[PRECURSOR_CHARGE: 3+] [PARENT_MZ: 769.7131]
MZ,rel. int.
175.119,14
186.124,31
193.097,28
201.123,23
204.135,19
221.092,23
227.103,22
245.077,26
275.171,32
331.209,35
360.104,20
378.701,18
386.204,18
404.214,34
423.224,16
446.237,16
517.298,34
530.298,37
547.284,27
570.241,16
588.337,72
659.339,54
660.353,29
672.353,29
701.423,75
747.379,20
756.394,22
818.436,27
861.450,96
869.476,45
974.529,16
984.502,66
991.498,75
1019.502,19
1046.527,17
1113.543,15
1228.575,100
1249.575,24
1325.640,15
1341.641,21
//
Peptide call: LYM[Carbamidomethyl]VAEPLDEDLC[Carbamidomethyl]LAIEAGK, less likely; LYMVAEPLDE[Carbamidomethyl]DLC[Carbamidomethyl]LAIEAGK, less likely; LYMVAEPLDED[Carbamidomethyl]LC[Carbamidomethyl]LAIEAGK, less likely; LYMVAE[Carbamidomethyl]PLDEDLC[Carbamidomethyl]LAIEAGK, less likely
These differ only in where the modification sits.
Fragment matches (first sequence): 204.135: y2, 275.171: y3, 404.214: y4, 517.298: y5, 588.337: y6, 701.423: y7, 861.450: y8, 974.529: y9, 186.124: y2-H2O, 386.204: y4-H2O, 360.104: int(DED), 570.241: int(PLDED)

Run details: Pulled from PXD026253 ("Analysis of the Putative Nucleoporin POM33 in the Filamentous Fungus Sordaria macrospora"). In terms of species, the sample is from Sordaria macrospora. Experimental condition: material: mycelium; medium: biomalt maize medium (BMM), liquid; time: 3 days growth; extract: anti-TagRFP-T pulldown, in-gel tryptic digest. The enzyme used for digestion was trypsin. What were the spectra measured on? Q Exactive HF. These are deconvoluted peaks, so an ion of higher charge, the precursor included, can appear at its 1+ m/z.